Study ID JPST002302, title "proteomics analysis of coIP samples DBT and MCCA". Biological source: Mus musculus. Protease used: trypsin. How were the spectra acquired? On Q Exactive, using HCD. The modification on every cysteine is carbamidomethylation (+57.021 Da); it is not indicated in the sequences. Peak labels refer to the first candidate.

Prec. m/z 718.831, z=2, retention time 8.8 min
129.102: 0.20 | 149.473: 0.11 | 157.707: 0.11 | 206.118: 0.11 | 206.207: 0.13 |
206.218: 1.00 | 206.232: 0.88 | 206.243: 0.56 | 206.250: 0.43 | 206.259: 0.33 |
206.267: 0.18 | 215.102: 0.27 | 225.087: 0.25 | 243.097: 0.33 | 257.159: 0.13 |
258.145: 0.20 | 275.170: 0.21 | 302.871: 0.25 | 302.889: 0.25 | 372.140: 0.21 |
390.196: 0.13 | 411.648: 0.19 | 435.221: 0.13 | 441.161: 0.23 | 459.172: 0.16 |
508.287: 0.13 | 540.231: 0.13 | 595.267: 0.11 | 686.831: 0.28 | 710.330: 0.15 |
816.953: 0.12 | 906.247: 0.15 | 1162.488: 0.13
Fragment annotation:
y1-H2O	129.102
a2	215.102
b2-H2O	225.087
b2	243.097
y2-H2O	257.159
y2-NH3	258.145
y2	275.170
b3	372.140
y3	390.196
b4-H2O	441.161
b4	459.172
b5-H2O	540.231
prec-CH4SO++	686.831
b10	1162.488
Proposed peptides: {"(+26)-ESESVDKVM(ox)DQK": "40%"}
Measured neutral mass: 1435.647 Da